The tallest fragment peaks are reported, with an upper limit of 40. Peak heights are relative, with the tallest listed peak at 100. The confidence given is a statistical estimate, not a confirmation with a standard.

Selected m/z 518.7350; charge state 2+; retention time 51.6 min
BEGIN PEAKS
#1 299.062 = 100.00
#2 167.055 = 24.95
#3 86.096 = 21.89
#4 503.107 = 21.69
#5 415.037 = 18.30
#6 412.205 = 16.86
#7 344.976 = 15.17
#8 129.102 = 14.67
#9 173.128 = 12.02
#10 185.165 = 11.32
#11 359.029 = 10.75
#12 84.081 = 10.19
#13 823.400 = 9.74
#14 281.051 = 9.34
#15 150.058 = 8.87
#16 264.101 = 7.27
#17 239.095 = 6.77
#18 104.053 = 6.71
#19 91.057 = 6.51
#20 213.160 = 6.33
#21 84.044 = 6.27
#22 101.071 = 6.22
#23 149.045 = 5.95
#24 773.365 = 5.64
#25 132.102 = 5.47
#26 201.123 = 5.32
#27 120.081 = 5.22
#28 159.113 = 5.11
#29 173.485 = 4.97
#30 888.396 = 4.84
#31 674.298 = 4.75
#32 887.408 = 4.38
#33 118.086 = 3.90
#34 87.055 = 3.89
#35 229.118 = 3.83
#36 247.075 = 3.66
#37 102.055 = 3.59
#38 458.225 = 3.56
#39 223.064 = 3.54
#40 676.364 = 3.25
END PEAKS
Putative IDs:
* SLQETDVNM (prob. 99%)
Calculated mass: 1035.4543 Da; Explained intensity: 24%; Taxon: Homo sapiens; Neutral mass: 1035.455 Da; Order not shown by the fragments: S1-L2, Q3-E4, T5-D6
Ions assigned:
BEGIN PEAKS
#1 299.062 = 100.00 = ?
#2 167.055 = 24.95 = ?
#3 86.096 = 21.89 = immonium L/I
#4 503.107 = 21.69 = ?
#5 415.037 = 18.30 = ?
#6 412.205 = 16.86 = ?
#7 344.976 = 15.17 = ?
#8 129.102 = 14.67 = ?
#9 173.128 = 12.02 = a2
#10 185.165 = 11.32 = ?
#11 359.029 = 10.75 = ?
#12 84.081 = 10.19 = ?
#13 823.400 = 9.74 = ?
#14 281.051 = 9.34 = ?
#15 150.058 = 8.87 = y1
#16 264.101 = 7.27 = y2
#17 239.095 = 6.77 = ?
#18 104.053 = 6.71 = immonium M
#19 91.057 = 6.51 = ?
#20 213.160 = 6.33 = ?
#21 84.044 = 6.27 = immonium E-H2O
#22 101.071 = 6.22 = immonium Q
#23 149.045 = 5.95 = ?
#24 773.365 = 5.64 = b7
#25 132.102 = 5.47 = ?
#26 201.123 = 5.32 = b2
#27 120.081 = 5.22 = ?
#28 159.113 = 5.11 = ?
#29 173.485 = 4.97 = ?
#30 888.396 = 4.84 = ?
#31 674.298 = 4.75 = b6
#32 887.408 = 4.38 = b8
#33 118.086 = 3.90 = ?
#34 87.055 = 3.89 = immonium N
#35 229.118 = 3.83 = ?
#36 247.075 = 3.66 = y2-NH3
#37 102.055 = 3.59 = immonium E
#38 458.225 = 3.56 = b4
#39 223.064 = 3.54 = ?
#40 676.364 = 3.25 = ?
END PEAKS

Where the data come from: The sample originates from Homo sapiens. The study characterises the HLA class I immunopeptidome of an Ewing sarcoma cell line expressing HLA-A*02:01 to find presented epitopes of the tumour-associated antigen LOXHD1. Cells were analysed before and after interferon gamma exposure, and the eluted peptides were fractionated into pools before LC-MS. Measurement was carried out with no protease digestion. The instrument was Orbitrap Fusion, and the fragmentation method was HCD.